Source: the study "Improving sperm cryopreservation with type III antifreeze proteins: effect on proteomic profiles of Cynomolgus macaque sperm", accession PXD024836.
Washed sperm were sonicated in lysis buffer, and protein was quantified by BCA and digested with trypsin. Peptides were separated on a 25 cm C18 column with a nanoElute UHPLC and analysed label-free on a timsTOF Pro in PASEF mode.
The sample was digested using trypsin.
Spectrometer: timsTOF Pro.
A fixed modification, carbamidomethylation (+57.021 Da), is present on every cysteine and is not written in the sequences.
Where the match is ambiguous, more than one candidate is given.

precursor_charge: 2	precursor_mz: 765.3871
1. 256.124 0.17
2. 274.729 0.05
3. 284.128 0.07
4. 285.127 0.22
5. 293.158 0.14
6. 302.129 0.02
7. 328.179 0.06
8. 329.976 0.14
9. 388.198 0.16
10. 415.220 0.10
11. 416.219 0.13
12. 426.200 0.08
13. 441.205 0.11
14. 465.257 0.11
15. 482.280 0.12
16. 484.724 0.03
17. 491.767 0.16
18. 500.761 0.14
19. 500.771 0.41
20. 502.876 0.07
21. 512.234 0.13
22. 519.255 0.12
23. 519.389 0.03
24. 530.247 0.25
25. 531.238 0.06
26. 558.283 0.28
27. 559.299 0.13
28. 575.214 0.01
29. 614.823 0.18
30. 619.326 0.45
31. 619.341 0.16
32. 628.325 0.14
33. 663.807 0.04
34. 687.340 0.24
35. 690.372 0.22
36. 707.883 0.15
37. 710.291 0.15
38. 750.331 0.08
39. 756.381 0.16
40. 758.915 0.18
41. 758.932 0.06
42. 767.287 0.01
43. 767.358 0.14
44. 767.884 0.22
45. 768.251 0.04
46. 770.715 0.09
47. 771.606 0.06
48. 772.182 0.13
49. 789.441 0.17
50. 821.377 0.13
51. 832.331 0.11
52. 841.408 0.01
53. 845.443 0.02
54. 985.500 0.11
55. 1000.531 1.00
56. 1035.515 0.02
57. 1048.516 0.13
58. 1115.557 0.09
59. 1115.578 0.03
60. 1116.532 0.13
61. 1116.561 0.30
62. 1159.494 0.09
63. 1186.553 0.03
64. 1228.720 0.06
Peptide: DSVLDPNVAHHLGR [secure, 99%]
PTMs: none
Elemental formula: C65H104N22O21
Share of listed intensity explained: 42%
Cleavages seen: 8 of 13
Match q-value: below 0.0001
Marked peaks: b3-H2O at 284.128; b3 at 302.129; b4 at 415.220; y4-NH3 at 465.257; y4 at 482.280; y9++ at 500.771; b5-H2O at 512.234; b5 at 530.247; y10++ at 558.283; y11++ at 614.823; y5 at 619.341; y6 at 690.372; y13++ at 707.883; prec-H2O++ at 756.381; y7 at 789.441; y9 at 1000.531; b10 at 1048.516; y10 at 1115.578